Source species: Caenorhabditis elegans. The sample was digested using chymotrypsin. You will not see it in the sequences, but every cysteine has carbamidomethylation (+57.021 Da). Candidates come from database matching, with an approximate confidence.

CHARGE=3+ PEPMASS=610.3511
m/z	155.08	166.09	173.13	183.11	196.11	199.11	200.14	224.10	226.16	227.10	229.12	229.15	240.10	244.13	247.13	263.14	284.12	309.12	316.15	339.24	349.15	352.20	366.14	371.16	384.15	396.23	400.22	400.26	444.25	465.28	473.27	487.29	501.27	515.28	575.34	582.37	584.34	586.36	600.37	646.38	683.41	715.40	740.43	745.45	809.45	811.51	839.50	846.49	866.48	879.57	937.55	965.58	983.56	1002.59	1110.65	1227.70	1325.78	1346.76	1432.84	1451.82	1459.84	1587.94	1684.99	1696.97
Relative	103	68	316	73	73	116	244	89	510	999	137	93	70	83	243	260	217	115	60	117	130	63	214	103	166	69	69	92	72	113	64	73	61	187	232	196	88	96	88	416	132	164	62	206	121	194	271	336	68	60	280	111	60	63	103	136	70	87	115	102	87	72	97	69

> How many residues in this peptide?
Number of residues: 18.

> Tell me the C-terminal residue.
L/I = leucine or isoleucine.

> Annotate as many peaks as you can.
247.13 y2+ | 575.34 y5+ | 646.38 y6+ | 745.45 y7+ | 846.49 y8+ | 1002.59 y10+ | 1346.76 y13+ | 1459.84 y14+ | 1587.94 y15+ | 1684.99 y16+ | 584.34 b6+ | 983.56 b10+ | 229.12 y2-H2O+ | 1227.70 y12-H2O+ | 224.10 b3-H2O+ | 352.20 b4-H2O+ | 465.28 b5-H2O+ | 809.45 b8-H2O+ | 866.48 b9-H2O+ | 1451.82 b15-H2O+ | 316.15 SID internal | 339.24 PKI internal | 400.22 KDGV internal | 400.26 TVAK internal | 444.25 KSID internal | 683.41 PKITKD internal

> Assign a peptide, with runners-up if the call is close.
GSPKITKDGVTVAKSIDL (99%)

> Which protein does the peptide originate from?
Chaperonin homolog Hsp-60, mitochondrial (hsp-60, P50140), residues 60 to 77.